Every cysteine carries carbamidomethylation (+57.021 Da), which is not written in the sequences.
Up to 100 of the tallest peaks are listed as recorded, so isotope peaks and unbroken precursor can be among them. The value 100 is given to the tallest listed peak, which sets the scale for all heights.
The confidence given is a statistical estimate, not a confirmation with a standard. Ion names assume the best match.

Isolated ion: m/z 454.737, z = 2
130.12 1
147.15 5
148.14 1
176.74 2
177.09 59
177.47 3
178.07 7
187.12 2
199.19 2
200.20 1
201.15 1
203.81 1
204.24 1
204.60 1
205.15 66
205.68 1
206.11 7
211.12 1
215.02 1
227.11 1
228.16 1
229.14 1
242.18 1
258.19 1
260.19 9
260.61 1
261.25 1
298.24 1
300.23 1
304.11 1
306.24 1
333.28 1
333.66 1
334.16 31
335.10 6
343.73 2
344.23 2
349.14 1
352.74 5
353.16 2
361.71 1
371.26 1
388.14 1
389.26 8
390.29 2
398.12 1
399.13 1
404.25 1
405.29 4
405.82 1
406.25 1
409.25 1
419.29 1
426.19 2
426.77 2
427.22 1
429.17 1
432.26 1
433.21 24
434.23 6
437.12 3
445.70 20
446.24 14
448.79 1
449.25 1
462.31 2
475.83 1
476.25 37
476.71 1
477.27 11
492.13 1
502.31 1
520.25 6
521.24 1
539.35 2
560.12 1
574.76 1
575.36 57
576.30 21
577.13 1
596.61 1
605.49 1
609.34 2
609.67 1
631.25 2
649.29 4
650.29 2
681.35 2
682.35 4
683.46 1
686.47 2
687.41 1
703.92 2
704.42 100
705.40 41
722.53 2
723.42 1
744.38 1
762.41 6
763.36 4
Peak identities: y1 at 147.15, y2 at 260.19, y3 at 389.26, y4 at 476.25, y5 at 575.36, y6 at 704.42, y6²⁺ at 352.74, b2 at 205.15, b3 at 334.16, b4 at 433.21, b5 at 520.25, b6 at 649.29, b7 at 762.41, y6-H2O at 686.47, a2 at 177.09, a4 at 405.29, precursor-H2O²⁺ at 445.70, y3 isotope at 390.29, b4 isotope at 434.23, b5 isotope at 521.24, y5 isotope at 576.30, b6 isotope at 650.29, y6 isotope at 705.40, b7 isotope at 763.36
Possible sequences:
#1 GFEVSELK (99%)
Chemical formula: C41H65N9O14 | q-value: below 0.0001 | Source protein: aspartate-semialdehyde dehydrogenase (AB1Y20_021501, A0AB34JIF0) | Location: 82-89 | Neutral mass: 907.459 Da

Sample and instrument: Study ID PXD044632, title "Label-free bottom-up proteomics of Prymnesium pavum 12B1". Source species: Prymnesium parvum. Sample details: strain: 12B1; material: lyophilized cell pellet; extract: tryptic peptides (urea/SDS lysate). Proteins were proteolysed with trypsin. Setup: Orbitrap Fusion, CID. MS2 resolution: low (0.5 m/z tolerance).